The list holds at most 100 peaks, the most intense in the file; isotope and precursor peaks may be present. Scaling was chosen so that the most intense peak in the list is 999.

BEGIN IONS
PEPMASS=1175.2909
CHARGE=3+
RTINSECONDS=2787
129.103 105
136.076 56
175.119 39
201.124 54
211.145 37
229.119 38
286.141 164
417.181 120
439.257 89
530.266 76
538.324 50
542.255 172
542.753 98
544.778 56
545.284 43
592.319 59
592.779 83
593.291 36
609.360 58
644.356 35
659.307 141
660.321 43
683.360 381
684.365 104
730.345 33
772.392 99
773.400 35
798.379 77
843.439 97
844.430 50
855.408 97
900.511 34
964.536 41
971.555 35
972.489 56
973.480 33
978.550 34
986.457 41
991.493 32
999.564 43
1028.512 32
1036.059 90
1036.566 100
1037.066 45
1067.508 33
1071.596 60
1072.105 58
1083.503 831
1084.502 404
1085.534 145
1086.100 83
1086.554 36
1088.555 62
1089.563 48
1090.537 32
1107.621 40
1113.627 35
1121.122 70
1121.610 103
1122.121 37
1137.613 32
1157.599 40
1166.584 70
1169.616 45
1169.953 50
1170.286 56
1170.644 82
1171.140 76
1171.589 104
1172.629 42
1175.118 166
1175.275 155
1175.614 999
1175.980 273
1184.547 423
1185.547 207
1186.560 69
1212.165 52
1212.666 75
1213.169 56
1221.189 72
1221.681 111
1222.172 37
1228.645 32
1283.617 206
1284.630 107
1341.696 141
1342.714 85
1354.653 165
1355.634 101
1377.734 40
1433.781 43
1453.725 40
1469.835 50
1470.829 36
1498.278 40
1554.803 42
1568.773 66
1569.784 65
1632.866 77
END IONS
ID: DIGMLELAEKAGIKYPLIDVAVTPMGN[+0.9840]GAGH[+15.9949]AVR (0.99)
Mods: deamidation on N27 and oxidation on H31; Calculated mass: 3522.8215 Da; Bond coverage: 20 of 33; From protein: Tetrahydromethanopterin S-methyltransferase subunit H (mtrH, Q6LWY7); Protein positions: 177-210; Order taken from the database: D1-I2, E9-I13, K14-Y15, P16-I18, G28-V33
Peaks accounted for:
| m/z | ion |
|---|---|
| 136.076 | imm Y |
| 175.119 | y1 |
| 201.124 | a2 |
| 211.145 | PL internal |
| 229.119 | b2 |
| 286.141 | b3 |
| 417.181 | b4 |
| 439.257 | PLID internal |
| 530.266 | b5 |
| 538.324 | PLIDV internal |
| 542.255 | y11 2+ |
| 542.753 | y11 2+ isotope |
| 592.779 | y12 2+ |
| 609.360 | PLIDVA internal |
| 659.307 | b6 |
| 683.360 | y7 |
| 684.365 | y7 isotope |
| 772.392 | b7 |
| 773.400 | b7 isotope |
| 798.379 | y8 |
| 843.439 | b8 |
| 855.408 | y9 |
| 978.550 | b18 2+ |
| 986.457 | y10 |
| 1036.059 | b19 2+ |
| 1036.566 | b19 2+ isotope |
| 1037.066 | b19 2+ 2nd isotope |
| 1083.503 | y11 |
| 1084.502 | y11 isotope |
| 1121.122 | b21 2+ |
| 1169.616 | p-NH3 3+ |
| 1169.953 | p-NH3 3+ isotope |
| 1170.286 | p-NH3 3+ 2nd isotope |
| 1170.644 | b22 2+ |
| 1171.140 | b22 2+ isotope |
| 1184.547 | y12 |
| 1185.547 | y12 isotope |
| 1186.560 | y12 2nd isotope |
| 1212.165 | b23-H2O 2+ |
| 1212.666 | b23-H2O 2+ isotope |
| 1213.169 | b23-H2O 2+ 2nd isotope |
| 1221.189 | b23 2+ |
| 1221.681 | b23 2+ isotope |
| 1222.172 | b23 2+ 2nd isotope |
| 1283.617 | y13 |
| 1284.630 | y13 isotope |
| 1341.696 | b13 |
| 1354.653 | y14 |
| 1453.725 | y15 |
| 1632.866 | b15 |

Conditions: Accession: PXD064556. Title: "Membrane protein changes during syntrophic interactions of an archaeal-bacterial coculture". Organisms in this study: Nitratidesulfovibrio vulgaris str. Hildenborough and Methanococcus maripaludis S2. The protease here was trypsin. Instrument used: Orbitrap Exploris 480. Fragmentation used: HCD.